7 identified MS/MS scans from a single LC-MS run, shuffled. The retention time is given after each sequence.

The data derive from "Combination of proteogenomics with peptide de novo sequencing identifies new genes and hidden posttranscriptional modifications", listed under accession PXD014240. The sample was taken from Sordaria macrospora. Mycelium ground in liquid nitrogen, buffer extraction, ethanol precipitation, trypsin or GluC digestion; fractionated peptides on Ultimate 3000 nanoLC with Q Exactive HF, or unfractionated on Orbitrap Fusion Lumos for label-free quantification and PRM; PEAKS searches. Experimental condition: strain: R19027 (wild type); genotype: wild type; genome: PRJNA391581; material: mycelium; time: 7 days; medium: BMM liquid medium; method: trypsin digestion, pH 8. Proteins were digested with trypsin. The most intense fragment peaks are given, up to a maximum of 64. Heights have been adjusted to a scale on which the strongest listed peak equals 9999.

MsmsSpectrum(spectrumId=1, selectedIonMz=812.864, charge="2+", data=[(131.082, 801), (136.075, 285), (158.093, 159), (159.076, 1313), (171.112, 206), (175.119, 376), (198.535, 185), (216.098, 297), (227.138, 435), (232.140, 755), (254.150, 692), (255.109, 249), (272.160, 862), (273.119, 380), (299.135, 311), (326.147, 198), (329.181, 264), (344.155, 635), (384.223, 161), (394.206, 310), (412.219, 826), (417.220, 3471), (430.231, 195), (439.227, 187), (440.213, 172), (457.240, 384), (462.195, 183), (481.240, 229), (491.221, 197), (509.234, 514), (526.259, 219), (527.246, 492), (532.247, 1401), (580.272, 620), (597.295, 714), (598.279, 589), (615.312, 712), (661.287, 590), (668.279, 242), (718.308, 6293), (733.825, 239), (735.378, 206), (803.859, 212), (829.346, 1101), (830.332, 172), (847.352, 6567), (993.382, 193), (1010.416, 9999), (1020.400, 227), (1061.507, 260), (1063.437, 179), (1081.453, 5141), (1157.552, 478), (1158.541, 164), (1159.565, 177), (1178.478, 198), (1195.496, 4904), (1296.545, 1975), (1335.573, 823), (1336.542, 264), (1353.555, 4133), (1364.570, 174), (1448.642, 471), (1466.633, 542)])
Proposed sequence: SALGTNAYEGEDGQGR (0.99)
Peak labels:
y9	1010.42
y8	847.35
y7	718.31
y10	1081.45
y11	1195.50
y13	1353.56
y4	417.22
y12	1296.55
y5	532.25
b2	159.08
y8-H2O	829.35
b3	272.16
b5-H2O	412.22
a2	131.08
y2	232.14
b7-H2O	597.30
b7	615.31
b3-H2O	254.15
GTNA internal	344.16
y6	661.29
b7-NH3	598.28
b6-NH3	527.25
y14-H2O	1448.64
GTN internal	273.12
y1	175.12
TN internal	216.10
imm(Y)	136.08
b4	329.18
y13-NH3	1336.54
GTN-H2O internal	255.11
y13-H2O 2+	668.28
y14 2+	733.83
b6-H2O	526.26
parent-H2O 2+	803.86
LG internal	171.11
y11-NH3	1178.48
b5	430.23
y9-NH3	993.38
y10-H2O	1063.44
y8-NH3	830.33
y1-NH3	158.09
RT: 21.2 min

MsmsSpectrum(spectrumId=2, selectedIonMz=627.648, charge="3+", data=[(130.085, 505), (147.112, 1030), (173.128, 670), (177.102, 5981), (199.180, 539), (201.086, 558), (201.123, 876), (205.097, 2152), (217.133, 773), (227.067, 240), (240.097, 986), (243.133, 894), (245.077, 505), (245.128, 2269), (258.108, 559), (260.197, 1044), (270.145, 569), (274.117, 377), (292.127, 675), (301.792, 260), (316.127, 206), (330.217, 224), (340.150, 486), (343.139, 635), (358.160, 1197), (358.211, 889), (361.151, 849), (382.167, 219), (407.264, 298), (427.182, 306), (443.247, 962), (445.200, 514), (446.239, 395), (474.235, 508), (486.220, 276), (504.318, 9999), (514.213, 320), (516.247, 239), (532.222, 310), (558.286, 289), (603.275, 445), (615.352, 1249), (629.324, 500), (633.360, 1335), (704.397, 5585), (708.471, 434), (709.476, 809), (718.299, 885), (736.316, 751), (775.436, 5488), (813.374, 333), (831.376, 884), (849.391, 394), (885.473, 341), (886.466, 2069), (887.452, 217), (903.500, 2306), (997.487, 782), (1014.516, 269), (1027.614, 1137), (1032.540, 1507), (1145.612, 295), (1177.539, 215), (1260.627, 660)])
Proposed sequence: GFSSIEDLEQAAEPFIK (0.99)
Peak labels:
y4	504.32
a2	177.10
y6	704.40
y7	775.44
y8	903.50
PF internal	245.13
b2	205.10
y8-NH3	886.47
y9	1032.54
y5	633.36
y5-H2O	615.35
IED internal	358.16
y2	260.20
y1	147.11
EQ-H2O internal	240.10
y8-H2O 2+	443.25
IE internal	243.13
PFI internal	358.21
b7-H2O	718.30
b8-H2O	831.38
SI internal	201.12
b4-H2O	361.15
PF-CO internal	217.13
b7	736.32
b3	292.13
SI-CO internal	173.13
EQ internal	258.11
AE internal	201.09
b5-H2O	474.24
y1-NH3	130.09
ED internal	245.08
IED-H2O internal	340.15
b6-H2O	603.28
b8	849.39
b3-H2O	274.12
y8-H2O	885.47
y3	407.26
y10	1145.61
DLEQ internal	486.22
y9-H2O	1014.52
ED-H2O internal	227.07
b11	1177.54
RT: 88.8 min

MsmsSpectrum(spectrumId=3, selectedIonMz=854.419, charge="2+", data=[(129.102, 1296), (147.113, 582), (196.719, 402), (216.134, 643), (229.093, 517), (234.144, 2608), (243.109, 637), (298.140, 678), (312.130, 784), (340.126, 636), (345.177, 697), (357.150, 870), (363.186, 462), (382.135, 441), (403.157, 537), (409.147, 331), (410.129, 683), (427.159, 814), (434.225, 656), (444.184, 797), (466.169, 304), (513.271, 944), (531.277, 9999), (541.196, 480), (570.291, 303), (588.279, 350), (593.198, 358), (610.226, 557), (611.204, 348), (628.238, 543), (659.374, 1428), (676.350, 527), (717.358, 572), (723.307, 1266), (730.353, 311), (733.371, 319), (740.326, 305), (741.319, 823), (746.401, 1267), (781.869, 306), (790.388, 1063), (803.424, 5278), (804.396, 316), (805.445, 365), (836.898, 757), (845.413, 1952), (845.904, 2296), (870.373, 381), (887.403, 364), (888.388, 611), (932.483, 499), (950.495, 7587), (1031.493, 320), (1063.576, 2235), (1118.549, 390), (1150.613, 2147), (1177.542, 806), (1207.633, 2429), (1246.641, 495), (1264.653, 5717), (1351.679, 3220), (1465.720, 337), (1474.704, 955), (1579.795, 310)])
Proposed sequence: AGNNSGGSIFGSKPAESK (0.99)
Peak labels:
y5	531.28
y9	950.50
y13	1264.65
y8	803.42
y14	1351.68
y2	234.14
y12	1207.63
parent-NH3 2+	845.90
y10	1063.58
y11	1150.61
parent-H2O 2+	845.41
y6	659.37
y1-H2O	129.10
y7	746.40
y16 2+	790.39
b16	1474.70
y5-H2O	513.27
b4	357.15
b9-NH3	741.32
b5-NH3	427.16
b13	1177.54
b5	444.18
y3-H2O	345.18
PAE internal	298.14
y4	434.23
y2-H2O	216.13
b3	243.11
b4-NH3	340.13
b10-NH3	888.39
y1	147.11
b8-NH3	628.24
y14 2+	676.35
NN internal	229.09
y9-H2O	932.48
y13-H2O	1246.64
b7-NH3	541.20
y3	363.19
b10-H2O	887.40
y15	1465.72
y15 2+	733.37
y16	1579.80
y16-NH3 2+	781.87
b9-H2O	740.33
RT: 14.1 min

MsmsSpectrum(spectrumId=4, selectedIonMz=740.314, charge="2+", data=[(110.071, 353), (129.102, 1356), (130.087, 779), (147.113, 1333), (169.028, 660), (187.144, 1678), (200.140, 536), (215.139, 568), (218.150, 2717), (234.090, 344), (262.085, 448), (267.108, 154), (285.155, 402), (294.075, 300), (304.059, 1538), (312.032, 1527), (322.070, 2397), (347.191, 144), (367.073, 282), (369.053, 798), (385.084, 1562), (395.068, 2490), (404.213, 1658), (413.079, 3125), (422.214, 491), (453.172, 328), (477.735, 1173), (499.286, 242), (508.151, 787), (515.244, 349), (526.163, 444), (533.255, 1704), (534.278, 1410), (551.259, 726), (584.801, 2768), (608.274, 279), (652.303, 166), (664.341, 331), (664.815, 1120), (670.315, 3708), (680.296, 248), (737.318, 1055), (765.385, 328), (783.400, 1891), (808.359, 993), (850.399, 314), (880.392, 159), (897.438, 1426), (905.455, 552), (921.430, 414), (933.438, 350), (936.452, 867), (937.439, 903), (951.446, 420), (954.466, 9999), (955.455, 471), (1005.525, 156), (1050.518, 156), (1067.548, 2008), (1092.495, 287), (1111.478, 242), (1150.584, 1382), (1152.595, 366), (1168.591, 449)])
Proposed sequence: C(+47.98)C(+57.02)TLGNLHEGEAK (0.90)
Peak labels:
y9	954.47
y6	670.32
b3	413.08
y11 2+	584.80
y2	218.15
b3-H2O	395.07
y10	1067.55
y7	783.40
y5	533.26
TL-CO internal	187.14
y4	404.21
a3	385.08
b2	312.03
y8	897.44
y10 2+	534.28
y11-H2O	1150.58
y1-H2O	129.10
y1	147.11
y9 2+	477.74
y12 2+	664.82
y9-NH3	937.44
y9-H2O	936.45
b4-H2O	508.15
y1-NH3	130.09
TL internal	215.14
y2-H2O	200.14
GNLH internal	422.21
y11	1168.59
C(+57.02)T internal	262.09
b4	526.16
LGN internal	285.16
imm(H)	110.07
y5-H2O	515.24
C(+57.02)T-CO internal	234.09
HEGE internal	453.17
y7-H2O	765.39
y6-H2O	652.30
y10-NH3	1050.52
HE internal	267.11
y3	347.19
RT: 23.5 min

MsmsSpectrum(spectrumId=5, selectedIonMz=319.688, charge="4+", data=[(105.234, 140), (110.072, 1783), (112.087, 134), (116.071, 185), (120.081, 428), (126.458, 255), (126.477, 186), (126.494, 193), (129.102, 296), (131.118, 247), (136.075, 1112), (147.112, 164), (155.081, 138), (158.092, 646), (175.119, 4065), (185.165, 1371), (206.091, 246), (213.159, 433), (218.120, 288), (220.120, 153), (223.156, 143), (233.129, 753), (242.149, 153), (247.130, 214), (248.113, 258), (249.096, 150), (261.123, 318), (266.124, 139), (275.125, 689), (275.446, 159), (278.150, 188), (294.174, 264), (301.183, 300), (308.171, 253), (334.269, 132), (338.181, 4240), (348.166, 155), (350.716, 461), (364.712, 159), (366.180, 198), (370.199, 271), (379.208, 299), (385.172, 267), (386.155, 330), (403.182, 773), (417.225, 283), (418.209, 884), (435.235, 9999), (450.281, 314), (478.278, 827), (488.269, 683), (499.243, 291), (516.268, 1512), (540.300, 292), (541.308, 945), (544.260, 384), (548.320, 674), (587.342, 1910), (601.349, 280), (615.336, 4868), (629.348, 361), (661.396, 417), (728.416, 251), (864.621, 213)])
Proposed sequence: VLQHHILPYR (0.99)
Peak labels:
y3	435.24
b5	615.34
y2	338.18
y1	175.12
a5	587.34
imm(H)	110.07
LQHH internal	516.27
a2	185.17
imm(Y)	136.08
y3-NH3	418.21
b4	478.28
QHH internal	403.18
PY-CO internal	233.13
HH internal	275.13
y4	548.32
y1-NH3	158.09
b2	213.16
y5	661.40
PY internal	261.12
a4	450.28
LQH internal	379.21
y3 2+	218.12
y3-H2O	417.23
b5 2+	308.17
b6	728.42
HH-CO internal	247.13
b6 2+	364.71
LQ internal	242.15
QH internal	266.12
imm(R-NH3)	112.09
RT: 19.3 min

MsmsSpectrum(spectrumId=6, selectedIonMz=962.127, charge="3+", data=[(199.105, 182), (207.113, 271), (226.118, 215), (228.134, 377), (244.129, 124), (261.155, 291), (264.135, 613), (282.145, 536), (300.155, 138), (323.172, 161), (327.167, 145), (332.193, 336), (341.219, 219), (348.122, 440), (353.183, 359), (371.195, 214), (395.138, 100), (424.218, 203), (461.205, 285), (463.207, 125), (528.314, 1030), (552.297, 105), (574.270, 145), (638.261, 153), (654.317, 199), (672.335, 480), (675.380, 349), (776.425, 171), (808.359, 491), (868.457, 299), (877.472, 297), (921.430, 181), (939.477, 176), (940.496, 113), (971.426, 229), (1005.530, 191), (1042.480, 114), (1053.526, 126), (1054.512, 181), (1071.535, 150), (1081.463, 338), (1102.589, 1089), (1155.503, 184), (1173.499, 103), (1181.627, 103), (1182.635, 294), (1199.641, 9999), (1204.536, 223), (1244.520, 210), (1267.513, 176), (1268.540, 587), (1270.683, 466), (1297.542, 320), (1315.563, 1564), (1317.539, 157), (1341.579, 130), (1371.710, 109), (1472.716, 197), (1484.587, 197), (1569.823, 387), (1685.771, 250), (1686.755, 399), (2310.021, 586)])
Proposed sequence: SFC(+57.02)KDGIYSDAAPTTAPPQTTFPVANK (0.90)
Peak labels:
y11	1199.64
b12	1315.56
y10	1102.59
y5	528.31
PTT-H2O internal	282.15
b7	808.36
PPQTTF internal	672.34
y12	1270.68
y15	1569.82
y6	675.38
y3	332.19
b12-H2O	1297.54
y8	877.47
y11-NH3	1182.64
y2	261.16
a2	207.11
b16	1685.77
b8	971.43
PQ internal	226.12
APTT internal	371.20
b11	1244.52
PPQT internal	424.22
y9	1005.53
y7	776.43
PPQ internal	323.17
b5	638.26
PQT internal	327.17
PTT internal	300.16
y2-NH3	244.13
y13	1371.71
y11-H2O	1181.63
b10	1173.50
b3	395.14
RT: 54.4 min

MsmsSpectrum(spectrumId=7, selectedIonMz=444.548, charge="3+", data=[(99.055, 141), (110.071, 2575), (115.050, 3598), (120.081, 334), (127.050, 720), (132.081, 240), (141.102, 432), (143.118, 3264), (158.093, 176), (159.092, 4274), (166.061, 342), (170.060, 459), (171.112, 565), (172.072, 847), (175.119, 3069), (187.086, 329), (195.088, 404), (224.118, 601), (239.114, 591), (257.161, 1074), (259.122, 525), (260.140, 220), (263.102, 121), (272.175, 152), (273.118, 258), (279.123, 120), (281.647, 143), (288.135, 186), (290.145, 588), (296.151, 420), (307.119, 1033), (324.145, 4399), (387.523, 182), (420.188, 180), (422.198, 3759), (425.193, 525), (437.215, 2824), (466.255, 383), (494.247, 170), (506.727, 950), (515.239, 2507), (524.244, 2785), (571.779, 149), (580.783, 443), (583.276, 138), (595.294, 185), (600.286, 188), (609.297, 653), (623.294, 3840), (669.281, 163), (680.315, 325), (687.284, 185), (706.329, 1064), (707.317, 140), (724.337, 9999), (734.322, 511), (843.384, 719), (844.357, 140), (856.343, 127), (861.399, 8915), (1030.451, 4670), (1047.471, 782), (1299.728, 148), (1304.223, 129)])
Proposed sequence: GGGLWHTWFDR (0.99)
Peak labels:
y5	724.34
y6	861.40
y7-NH3	1030.45
WH internal	324.15
imm(W)	159.09
y4	623.29
y6-H2O 2+	422.20
b2	115.05
GL-CO internal	143.12
y1	175.12
y3	437.22
y7 2+	524.24
imm(H)	110.07
y7-H2O 2+	515.24
y5-H2O	706.33
b3	172.07
y7	1047.47
y6-H2O	843.38
y9 2+	609.30
HT internal	239.11
y2	290.15
GL internal	171.11
WHT internal	425.19
y8 2+	580.78
WH-CO internal	296.15
imm(F)	120.08
y2-NH3	273.12
TW-CO internal	260.14
y9-H2O 2+	600.29
TW internal	288.14
y8 3+	387.52
y3-NH3	420.19
y1-NH3	158.09
GLWH internal	494.25
y8-H2O 2+	571.78
y5-NH3	707.32
FD internal	263.10
RT: 56.6 min